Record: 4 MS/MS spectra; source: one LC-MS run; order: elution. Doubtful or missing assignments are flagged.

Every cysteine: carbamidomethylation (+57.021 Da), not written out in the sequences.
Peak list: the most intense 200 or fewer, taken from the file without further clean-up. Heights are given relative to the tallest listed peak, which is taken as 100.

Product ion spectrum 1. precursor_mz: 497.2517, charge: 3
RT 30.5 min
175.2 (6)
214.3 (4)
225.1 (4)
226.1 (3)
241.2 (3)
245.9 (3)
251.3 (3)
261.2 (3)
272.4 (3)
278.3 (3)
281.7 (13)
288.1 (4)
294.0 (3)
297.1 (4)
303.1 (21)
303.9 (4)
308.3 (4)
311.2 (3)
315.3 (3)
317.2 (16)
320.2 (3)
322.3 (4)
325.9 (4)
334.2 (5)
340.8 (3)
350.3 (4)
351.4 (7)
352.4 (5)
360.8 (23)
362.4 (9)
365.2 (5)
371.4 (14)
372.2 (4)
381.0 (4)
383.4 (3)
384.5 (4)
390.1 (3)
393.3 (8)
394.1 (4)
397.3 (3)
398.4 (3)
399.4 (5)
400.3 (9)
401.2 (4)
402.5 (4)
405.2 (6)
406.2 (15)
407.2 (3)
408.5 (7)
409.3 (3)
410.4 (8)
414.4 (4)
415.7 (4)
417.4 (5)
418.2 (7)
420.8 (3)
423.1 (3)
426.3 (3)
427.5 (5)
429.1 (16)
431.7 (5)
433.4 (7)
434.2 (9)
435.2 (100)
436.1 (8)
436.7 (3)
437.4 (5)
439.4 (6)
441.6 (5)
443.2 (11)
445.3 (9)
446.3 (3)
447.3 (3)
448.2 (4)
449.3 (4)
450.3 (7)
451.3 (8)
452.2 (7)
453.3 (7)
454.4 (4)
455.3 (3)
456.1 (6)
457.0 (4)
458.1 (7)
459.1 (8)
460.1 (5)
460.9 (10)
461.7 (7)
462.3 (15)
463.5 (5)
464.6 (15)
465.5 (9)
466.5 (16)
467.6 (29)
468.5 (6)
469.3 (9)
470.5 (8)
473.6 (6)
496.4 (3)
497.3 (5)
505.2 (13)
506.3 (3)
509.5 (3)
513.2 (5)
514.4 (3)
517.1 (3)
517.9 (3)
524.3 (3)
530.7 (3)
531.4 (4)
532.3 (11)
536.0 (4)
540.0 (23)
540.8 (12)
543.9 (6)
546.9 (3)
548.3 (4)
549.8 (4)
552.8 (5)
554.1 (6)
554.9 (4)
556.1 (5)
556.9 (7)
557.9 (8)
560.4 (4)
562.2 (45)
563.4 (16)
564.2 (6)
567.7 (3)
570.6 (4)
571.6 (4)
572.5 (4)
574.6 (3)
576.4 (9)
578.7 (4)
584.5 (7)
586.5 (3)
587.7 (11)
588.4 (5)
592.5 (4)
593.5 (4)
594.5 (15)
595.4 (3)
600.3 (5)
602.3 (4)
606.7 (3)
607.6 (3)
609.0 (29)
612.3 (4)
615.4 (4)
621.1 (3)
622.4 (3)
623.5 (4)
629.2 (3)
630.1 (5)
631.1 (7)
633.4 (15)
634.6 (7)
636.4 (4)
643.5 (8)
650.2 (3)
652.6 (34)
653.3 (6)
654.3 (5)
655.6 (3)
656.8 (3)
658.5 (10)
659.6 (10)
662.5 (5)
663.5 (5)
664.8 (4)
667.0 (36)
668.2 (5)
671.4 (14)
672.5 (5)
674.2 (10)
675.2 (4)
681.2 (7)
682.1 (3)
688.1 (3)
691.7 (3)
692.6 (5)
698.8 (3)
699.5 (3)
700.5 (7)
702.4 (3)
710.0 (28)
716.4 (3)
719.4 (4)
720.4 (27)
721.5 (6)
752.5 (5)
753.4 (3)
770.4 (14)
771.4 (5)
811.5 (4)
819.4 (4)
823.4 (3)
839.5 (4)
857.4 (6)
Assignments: y(2) = 303.1, y(4) = 505.2, y(5) = 562.2, y(5)(2+) = 281.7, y(6) = 633.4, y(6)(2+) = 317.2, y(7) = 720.4, y(8)(2+) = 410.4, y(11)(2+) = 609.0, y(12)(2+) = 652.6, y(12)(3+) = 435.2, y(13)(2+) = 710.0, b(6) = 671.4, b(7) = 770.4, b(8) = 857.4, b(8)(2+) = 429.1, b(9)(2+) = 464.6, b(12)(2+) = 594.5, y(7)(2+) or y(10)(3+) = 360.8, y(4) isotope = 506.3, y(6) isotope = 634.6, y(7) isotope = 721.5, b(7) isotope = 771.4
Candidate sequences:
- AN(+0.98)SHFLVSAGSDRK (confidence 95%)
Precursor error: +0.8 ppm
Explained intensity: 32%
Bonds covered: 9 of 13
Protein match: General transcription factor 3C polypeptide 2 (GTF3C2, Q8WUA4)

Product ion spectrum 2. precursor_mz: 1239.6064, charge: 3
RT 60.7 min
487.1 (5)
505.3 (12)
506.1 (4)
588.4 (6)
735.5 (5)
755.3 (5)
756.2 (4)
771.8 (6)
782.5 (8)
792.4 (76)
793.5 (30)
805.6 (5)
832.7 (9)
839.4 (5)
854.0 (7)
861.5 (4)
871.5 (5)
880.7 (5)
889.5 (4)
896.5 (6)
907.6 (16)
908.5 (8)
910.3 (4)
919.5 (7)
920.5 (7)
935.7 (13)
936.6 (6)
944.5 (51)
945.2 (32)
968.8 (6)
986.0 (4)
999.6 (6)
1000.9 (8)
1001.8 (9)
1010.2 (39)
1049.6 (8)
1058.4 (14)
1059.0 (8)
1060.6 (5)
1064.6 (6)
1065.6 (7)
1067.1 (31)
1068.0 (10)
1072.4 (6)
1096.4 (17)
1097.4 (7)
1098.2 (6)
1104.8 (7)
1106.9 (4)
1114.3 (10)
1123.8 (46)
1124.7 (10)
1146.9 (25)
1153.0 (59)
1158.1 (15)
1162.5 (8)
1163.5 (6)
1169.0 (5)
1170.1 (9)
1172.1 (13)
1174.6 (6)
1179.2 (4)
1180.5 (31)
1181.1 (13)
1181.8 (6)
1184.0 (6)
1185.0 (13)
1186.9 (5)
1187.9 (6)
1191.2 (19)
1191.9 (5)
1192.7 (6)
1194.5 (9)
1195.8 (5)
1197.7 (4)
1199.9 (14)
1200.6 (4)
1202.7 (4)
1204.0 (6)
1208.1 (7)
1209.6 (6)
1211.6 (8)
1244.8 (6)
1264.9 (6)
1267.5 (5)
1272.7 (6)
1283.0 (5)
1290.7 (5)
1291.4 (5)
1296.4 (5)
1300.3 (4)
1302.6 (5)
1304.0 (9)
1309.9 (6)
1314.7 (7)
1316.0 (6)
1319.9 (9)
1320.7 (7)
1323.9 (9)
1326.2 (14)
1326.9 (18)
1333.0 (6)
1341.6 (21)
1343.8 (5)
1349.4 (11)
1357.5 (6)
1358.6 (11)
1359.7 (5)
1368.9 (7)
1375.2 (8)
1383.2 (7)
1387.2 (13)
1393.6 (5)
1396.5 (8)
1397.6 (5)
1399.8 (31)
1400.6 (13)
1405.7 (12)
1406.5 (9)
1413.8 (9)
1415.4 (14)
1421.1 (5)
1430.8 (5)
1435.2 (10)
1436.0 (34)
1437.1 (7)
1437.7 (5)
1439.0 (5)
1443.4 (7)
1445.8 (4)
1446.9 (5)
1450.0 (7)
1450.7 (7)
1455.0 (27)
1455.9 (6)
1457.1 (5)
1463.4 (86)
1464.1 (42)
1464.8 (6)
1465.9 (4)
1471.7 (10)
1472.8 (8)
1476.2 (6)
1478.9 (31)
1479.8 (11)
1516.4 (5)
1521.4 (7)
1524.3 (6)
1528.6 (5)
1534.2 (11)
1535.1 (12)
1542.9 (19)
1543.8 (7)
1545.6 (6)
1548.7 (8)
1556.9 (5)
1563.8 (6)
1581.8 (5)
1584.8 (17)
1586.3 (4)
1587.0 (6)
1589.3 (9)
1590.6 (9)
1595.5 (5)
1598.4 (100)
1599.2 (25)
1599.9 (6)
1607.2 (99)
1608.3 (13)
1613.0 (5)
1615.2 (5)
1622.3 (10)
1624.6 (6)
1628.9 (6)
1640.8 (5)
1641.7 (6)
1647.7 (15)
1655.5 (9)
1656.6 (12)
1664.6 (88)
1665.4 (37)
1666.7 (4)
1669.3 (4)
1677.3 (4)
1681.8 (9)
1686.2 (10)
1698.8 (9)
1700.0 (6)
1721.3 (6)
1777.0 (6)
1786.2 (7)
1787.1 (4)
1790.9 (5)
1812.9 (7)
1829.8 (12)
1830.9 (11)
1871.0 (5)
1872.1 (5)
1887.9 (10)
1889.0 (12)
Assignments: y(5) = 588.4, y(6) = 735.5, y(7) = 792.4, y(8) = 907.6, y(13) = 1563.8, y(13)(2+) = 782.5, y(15) = 1790.9, y(16) = 1887.9, y(16)(2+) = 944.5, y(17)(2+) = 1010.2, y(18)(2+) = 1067.1, y(19)(2+) = 1123.8, y(20)(2+) = 1180.5, y(22)(2+) = 1326.2, y(23)(2+) = 1399.8, y(24)(2+) = 1435.2, y(25)(2+) = 1478.9, y(26)(2+) = 1542.9, y(27)(2+) = 1607.2, y(28)(2+) = 1664.6, y(29)(3+) = 1153.0, b(4) = 505.3, b(8) = 919.5, b(11) = 1358.6, b(12) = 1471.7, b(13) = 1584.8, b(14) = 1698.8, b(15) = 1829.8, b(23)(2+) = 1405.7, b(24)(2+) = 1463.4, b(28)(2+) = 1686.2, y(28)-H2O(2+) = 1655.5, b(10)-H2O = 1211.6, b(11)-NH3 = 1341.6, b(14)-NH3 = 1681.8, b(4) isotope = 506.1, y(7) isotope = 793.5, y(8) isotope = 908.5, b(11) isotope = 1359.7, b(12) isotope = 1472.8, b(14) isotope = 1700.0, b(15) isotope = 1830.9, y(16) isotope = 1889.0
Candidate sequences:
- FNKDQQSAFYEILNMPNLNEEQRN(+0.98)GFIQSLK (confidence 95%)
Precursor error: +0.9 ppm
Explained intensity: 42%
Bonds covered: 20 of 30
Protein match: Immunoglobulin G-binding protein A (spa, P38507)

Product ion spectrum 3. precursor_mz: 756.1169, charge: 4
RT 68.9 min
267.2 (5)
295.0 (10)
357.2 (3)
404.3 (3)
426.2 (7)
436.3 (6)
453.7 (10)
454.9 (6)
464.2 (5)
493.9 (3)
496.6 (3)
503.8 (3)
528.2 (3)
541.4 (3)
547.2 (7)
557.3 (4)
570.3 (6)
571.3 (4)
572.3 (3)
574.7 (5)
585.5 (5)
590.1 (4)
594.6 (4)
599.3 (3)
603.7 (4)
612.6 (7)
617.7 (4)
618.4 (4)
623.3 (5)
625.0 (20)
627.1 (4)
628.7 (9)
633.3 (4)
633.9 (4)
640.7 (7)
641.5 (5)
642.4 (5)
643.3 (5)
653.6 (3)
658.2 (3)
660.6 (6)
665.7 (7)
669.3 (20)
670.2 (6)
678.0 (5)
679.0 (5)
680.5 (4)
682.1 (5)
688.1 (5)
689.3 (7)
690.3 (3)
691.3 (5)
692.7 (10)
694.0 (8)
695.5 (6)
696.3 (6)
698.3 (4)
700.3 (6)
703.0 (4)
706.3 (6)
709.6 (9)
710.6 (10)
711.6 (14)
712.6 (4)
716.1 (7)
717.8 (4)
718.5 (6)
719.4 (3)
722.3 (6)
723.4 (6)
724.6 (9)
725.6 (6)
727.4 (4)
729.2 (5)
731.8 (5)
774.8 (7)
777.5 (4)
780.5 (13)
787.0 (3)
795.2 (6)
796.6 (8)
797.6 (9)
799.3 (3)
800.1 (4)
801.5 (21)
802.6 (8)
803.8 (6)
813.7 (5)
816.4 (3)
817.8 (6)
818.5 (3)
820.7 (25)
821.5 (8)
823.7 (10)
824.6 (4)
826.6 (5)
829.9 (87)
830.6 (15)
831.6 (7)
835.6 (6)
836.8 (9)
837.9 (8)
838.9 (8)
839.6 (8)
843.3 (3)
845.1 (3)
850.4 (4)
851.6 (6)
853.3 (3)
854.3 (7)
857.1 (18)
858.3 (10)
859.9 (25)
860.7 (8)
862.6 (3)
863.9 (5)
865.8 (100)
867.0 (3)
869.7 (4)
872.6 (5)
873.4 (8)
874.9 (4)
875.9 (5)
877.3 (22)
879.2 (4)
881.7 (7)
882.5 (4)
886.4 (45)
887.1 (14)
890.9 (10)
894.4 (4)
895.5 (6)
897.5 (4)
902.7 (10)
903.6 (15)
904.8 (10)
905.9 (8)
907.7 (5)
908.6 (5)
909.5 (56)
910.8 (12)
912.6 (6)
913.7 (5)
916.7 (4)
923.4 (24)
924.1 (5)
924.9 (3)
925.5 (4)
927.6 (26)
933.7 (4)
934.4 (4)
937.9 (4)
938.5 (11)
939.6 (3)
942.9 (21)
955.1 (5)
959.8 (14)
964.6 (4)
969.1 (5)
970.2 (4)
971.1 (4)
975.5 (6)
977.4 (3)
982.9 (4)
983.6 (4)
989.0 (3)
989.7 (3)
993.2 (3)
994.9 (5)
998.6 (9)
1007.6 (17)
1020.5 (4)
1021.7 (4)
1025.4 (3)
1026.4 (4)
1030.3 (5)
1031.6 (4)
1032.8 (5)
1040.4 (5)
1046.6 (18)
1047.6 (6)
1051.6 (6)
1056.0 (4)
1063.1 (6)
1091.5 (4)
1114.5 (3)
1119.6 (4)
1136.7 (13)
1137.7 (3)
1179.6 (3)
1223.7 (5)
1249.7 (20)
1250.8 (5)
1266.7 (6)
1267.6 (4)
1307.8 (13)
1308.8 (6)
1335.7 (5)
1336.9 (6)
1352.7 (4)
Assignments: y(7) = 777.5, y(12)(2+) = 669.3, y(14)(2+) = 801.5, y(15)(2+) = 829.9, y(16)(2+) = 886.4, y(18)(2+) = 1007.6, b(2) = 295.0, b(3) = 426.2, b(6) = 780.5, y(18)-H2O(2+) = 998.6, b(7)-H2O or y(16)-H2O(2+) = 877.3, y(17)(2+) or b(16)(2+) = 942.9
Candidate sequences:
- FFMPAWN(+0.98)LEIIGTYAQTEMGHGTHLR (confidence 25%)
- FFMPAWNLEIIGTYAQTEMGHGTHLR isolated at M+1 (confidence 15%)

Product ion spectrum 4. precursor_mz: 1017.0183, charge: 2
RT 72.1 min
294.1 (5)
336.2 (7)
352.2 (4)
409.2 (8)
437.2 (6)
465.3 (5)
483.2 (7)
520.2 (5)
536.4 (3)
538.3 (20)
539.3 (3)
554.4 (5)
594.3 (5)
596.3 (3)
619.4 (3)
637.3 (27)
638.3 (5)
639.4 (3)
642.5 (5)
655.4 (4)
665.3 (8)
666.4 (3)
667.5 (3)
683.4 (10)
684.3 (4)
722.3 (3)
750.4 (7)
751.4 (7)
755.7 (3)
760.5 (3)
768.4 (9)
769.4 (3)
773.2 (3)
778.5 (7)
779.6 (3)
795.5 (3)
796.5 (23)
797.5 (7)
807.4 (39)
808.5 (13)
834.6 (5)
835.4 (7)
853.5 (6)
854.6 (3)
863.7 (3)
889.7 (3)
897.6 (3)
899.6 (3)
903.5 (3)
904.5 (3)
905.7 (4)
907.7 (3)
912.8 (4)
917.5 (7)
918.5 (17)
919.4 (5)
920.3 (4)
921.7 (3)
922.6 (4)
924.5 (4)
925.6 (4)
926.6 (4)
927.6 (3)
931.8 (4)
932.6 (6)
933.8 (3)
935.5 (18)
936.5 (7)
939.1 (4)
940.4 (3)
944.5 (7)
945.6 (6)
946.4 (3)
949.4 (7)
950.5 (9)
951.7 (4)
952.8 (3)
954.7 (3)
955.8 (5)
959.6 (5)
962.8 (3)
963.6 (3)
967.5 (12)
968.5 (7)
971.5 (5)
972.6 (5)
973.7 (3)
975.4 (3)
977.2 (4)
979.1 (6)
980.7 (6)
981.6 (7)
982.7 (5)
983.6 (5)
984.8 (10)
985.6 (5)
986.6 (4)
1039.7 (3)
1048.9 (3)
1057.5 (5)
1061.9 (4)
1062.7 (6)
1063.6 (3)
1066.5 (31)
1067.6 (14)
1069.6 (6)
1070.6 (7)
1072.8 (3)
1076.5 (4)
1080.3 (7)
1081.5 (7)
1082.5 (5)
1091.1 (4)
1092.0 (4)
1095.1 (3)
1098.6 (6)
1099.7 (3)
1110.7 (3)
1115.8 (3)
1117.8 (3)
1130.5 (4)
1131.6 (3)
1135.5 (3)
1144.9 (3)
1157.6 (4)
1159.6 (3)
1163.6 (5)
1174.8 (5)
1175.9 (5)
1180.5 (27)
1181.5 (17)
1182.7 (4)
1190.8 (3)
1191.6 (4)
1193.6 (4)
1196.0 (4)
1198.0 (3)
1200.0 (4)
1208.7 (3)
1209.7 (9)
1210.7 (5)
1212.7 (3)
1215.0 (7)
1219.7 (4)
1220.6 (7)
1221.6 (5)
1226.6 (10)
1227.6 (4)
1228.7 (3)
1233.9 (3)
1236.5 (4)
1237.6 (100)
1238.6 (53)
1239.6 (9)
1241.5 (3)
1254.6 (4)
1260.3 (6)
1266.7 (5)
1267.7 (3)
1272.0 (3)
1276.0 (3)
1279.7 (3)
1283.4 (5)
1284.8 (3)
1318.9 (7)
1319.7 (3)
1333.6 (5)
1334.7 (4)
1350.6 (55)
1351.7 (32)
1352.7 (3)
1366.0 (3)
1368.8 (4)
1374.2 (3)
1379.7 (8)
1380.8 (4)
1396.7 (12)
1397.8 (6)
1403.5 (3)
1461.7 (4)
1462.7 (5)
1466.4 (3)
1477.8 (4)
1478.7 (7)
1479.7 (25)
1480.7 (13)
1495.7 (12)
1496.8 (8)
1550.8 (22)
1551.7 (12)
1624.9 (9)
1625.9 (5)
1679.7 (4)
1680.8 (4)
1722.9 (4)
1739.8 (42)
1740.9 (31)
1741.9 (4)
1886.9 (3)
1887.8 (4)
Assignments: y(3) = 409.2, y(5) = 637.3, y(6) = 750.4, y(7) = 807.4, y(8) = 935.5, b(10) = 1098.6, b(11) = 1226.6, b(13) = 1396.7, b(14) = 1495.7, b(15) = 1624.9, b(16) = 1739.8, b(17) = 1886.9, y(4)-H2O = 520.2, y(8)-H2O = 917.5, y(8)-NH3 = 918.5, y(13)-NH3 = 1461.7, b(10)-NH3 = 1081.5, b(11)-H2O = 1208.7, b(11)-NH3 = 1209.7, b(13)-NH3 = 1379.7, b(14)-H2O = 1477.8, b(16)-NH3 = 1722.9, b(5)-NH3 or y(4) = 538.3, y(5) isotope = 638.3, y(7) isotope = 808.5, y(8)-NH3 isotope = 919.4, y(8) isotope = 936.5, b(10) isotope = 1099.7, b(11)-NH3 isotope = 1210.7, b(11) isotope = 1227.6, b(13)-NH3 isotope = 1380.8, b(13) isotope = 1397.8, b(14) isotope = 1496.8, b(15) isotope = 1625.9, b(16) isotope = 1740.9, b(17) isotope = 1887.8
Candidate sequences:
- LKLEAELGN(-17.03)M(+15.99)QGLVEDFK (confidence 70%)

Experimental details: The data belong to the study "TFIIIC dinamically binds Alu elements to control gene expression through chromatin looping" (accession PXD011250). Organism(s): Homo sapiens. The study examines how the RNA polymerase III factor TFIIIC binds Alu elements and shapes long-range chromatin contacts that control cell-cycle gene expression, notably during serum starvation. Chromatin immunoprecipitation of the TFIIIC subunit GTF3C2 (with rabbit IgG as control) from human breast cancer cells was followed by mass spectrometry to identify co-bound proteins. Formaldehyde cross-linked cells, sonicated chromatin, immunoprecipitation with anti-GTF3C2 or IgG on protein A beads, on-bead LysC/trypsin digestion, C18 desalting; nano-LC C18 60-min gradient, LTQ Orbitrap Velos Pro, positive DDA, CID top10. The sample: extract: chromatin immunoprecipitation, on-bead tryptic digest. Protease for the digest: trypsin. The instrument was LTQ Orbitrap Velos, and the fragmentation method was CID. The fragment scans are low resolution (about ±0.5 m/z).